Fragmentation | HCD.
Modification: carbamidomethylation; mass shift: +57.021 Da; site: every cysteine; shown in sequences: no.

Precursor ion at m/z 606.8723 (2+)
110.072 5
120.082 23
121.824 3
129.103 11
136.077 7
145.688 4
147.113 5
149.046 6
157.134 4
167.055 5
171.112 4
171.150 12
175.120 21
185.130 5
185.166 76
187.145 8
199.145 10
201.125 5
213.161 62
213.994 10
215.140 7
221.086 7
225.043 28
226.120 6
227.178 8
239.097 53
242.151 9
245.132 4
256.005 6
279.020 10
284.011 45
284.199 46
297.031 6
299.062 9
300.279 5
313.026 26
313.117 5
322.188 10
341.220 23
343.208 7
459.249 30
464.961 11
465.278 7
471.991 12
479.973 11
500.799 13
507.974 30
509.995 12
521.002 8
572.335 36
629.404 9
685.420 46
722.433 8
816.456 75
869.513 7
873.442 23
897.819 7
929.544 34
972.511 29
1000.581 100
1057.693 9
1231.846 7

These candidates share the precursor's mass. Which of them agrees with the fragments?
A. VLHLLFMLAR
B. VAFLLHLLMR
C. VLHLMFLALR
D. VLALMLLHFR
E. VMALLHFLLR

Choose D, VLALMLLHFR.

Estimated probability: 0.99
Annotated peaks:
y1: 175.120
y2: 322.188
y3: 459.249
y4: 572.335
y5: 685.420
y5++: 343.208
y6: 816.456
y7: 929.544
y7++: 465.278
y8: 1000.581
y8++: 500.799
b2: 213.161
b3: 284.199
a2: 185.166
int LA-CO: 157.134
int LA: 185.130
int LL: 227.178
int LM: 245.132
imm(H): 110.072
imm(F): 120.082